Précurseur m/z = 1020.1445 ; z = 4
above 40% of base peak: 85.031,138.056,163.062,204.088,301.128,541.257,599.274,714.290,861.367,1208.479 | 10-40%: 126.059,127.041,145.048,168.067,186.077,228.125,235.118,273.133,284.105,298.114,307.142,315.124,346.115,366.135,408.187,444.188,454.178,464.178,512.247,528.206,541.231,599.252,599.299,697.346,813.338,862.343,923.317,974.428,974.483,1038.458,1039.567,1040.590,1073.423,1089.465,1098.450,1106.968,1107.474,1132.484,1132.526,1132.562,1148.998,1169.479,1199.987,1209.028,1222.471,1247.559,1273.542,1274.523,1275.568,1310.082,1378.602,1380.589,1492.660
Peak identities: 138.06 [ox HexNAc fragment]; 168.07 [ox HexNAc-2H2O]; 186.08 [ox HexNAc-H2O]; 204.09 [ox HexNAc]; 273.13 [a2]; 301.13 [b2]; 366.14 [ox HexHexNAc]; 408.19 [y3-NH3]; 512.25 [y4]; 541.23 [b9 2+]; 599.27 [y5]; 861.37 [y7]; 1106.97 [Y0 2+]; 1107.47 [Y0 2+ iso1]; 1132.53 [y10]; 1222.47 [b11-NH3]; 1247.56 [y11]; 1310.08 [Y2 2+]; 1378.60 [y12]
Sequence: YHYNGSLMDGTLFDSSYSR plus an N-glycan near 1865 Da; its composition is open - probable
Observed mass: 4076.549 Da

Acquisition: The material is from Homo sapiens. enzyme=trypsin. Acquisition instrument: TripleTOF 5600.